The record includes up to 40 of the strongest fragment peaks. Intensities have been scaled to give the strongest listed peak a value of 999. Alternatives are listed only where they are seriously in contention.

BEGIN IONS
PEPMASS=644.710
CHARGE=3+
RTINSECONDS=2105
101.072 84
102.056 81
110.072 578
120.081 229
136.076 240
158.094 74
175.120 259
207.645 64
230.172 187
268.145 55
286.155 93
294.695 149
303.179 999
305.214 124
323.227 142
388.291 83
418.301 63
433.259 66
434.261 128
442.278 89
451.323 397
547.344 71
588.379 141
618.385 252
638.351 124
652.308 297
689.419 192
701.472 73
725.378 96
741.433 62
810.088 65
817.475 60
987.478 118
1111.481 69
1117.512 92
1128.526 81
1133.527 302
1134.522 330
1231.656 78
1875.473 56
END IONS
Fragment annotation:
imm(Q)	101.072
imm(E)	102.056
imm(H)	110.072
y2(2+)	294.695
whole tag	305.214
b1	434.261
y1	451.323
b2	547.344
y2	588.379
b3	618.385
b4	689.419
y3	701.472
y11-NH3(2+)	741.433
b5	817.475
b9	1231.656
Best candidate: (tmtpro)-ELAAQGELDLHK(tmtpro) (near certain)
Chemical formula: C73[13C]14H144N18[15N]4O26
Calculated monoisotopic mass: 1931.0973 Da
Matched intensity: 37%
Bond coverage: 8 of 11
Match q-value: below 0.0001
Taxon: Mus musculus

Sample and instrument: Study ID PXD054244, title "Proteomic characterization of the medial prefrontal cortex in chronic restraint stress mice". This one is from Mus musculus. Sample details: material: medial prefrontal cortex. Digestion protease: trypsin. Analysis was carried out on Orbitrap Fusion Lumos.